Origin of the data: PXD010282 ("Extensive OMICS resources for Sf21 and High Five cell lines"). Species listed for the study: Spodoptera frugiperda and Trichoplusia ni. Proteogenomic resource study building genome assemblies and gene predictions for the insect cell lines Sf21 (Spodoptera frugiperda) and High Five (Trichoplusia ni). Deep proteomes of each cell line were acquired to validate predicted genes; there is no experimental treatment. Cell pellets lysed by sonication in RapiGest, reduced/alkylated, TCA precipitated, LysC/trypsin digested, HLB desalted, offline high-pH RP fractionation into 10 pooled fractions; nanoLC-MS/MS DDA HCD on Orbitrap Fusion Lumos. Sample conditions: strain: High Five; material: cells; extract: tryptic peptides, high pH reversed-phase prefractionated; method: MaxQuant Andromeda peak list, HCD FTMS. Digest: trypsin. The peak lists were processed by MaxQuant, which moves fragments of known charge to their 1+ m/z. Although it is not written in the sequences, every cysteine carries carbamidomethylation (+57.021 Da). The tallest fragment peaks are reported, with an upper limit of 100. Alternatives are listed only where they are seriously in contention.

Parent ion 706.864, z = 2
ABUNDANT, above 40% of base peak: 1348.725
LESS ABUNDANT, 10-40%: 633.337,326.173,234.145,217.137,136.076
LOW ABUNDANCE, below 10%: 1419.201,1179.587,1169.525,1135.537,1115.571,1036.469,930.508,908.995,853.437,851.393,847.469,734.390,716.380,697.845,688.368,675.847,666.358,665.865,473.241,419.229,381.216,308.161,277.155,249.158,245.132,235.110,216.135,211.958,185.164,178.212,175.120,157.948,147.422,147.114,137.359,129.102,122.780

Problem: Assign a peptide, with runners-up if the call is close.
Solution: RTFLDTLM(ox)GQSK
P(correct): 0.99

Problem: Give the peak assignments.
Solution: 147.114 -> y1; 234.145 -> y2; 419.229 -> y4; 633.337 -> b5; 734.390 -> b6; 847.469 -> b7; 1179.587 -> b10; 129.102 -> y1-H2O; 216.135 -> y2-H2O; 716.380 -> b6-H2O; 930.508 -> b8-CH4SO

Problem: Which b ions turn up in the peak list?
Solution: b5, b6, b7 and b10.